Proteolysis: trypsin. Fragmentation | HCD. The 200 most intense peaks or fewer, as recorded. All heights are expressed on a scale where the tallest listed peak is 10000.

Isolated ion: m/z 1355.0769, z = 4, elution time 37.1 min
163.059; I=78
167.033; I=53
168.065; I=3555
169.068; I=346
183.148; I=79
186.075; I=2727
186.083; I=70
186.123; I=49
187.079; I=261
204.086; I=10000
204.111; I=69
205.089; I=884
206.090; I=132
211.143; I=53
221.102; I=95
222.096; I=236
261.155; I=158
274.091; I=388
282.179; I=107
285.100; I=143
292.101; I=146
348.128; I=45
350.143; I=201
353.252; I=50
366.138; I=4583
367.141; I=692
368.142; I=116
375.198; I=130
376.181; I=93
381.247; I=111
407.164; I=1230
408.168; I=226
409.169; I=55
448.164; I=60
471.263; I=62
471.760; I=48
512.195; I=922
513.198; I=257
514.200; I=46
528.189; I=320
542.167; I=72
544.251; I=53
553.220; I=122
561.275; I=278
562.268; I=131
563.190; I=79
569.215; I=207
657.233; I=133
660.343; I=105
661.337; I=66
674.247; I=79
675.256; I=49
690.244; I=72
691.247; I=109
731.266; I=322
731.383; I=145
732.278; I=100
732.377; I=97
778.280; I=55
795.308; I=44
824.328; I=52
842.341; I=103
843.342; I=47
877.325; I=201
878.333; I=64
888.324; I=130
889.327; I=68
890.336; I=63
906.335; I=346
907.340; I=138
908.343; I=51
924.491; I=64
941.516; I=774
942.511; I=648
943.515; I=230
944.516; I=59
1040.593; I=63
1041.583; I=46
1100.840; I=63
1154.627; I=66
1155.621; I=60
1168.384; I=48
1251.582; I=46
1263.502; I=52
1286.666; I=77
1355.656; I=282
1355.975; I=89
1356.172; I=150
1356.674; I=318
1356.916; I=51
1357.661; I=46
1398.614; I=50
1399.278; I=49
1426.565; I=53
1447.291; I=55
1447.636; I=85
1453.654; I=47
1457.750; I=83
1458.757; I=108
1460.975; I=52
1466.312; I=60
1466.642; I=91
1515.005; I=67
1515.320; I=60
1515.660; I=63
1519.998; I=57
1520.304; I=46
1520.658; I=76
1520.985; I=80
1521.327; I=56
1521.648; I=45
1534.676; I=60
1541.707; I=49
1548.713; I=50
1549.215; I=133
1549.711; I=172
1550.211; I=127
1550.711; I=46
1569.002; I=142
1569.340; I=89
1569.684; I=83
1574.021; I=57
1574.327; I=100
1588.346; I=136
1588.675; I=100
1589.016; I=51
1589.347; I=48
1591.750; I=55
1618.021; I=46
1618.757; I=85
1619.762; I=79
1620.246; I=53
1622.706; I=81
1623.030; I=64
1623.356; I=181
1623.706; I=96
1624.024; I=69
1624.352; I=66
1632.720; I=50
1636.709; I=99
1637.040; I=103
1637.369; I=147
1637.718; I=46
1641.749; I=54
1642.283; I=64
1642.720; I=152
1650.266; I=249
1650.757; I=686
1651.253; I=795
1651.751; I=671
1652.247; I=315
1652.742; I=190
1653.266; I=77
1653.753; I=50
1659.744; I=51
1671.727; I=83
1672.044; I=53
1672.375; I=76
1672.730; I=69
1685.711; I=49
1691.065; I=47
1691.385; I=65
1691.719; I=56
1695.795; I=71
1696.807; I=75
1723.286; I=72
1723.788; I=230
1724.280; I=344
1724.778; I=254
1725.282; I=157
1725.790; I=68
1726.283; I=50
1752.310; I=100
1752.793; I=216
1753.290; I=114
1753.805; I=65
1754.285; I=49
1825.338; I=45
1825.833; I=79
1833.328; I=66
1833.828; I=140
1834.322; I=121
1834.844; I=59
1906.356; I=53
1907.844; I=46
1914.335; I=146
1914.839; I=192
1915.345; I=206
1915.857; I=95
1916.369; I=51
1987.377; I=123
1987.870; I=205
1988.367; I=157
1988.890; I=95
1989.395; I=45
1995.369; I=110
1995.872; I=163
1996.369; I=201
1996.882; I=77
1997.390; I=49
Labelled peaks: -
Peptide matches: not identified
Observed mass: 5416.278 Da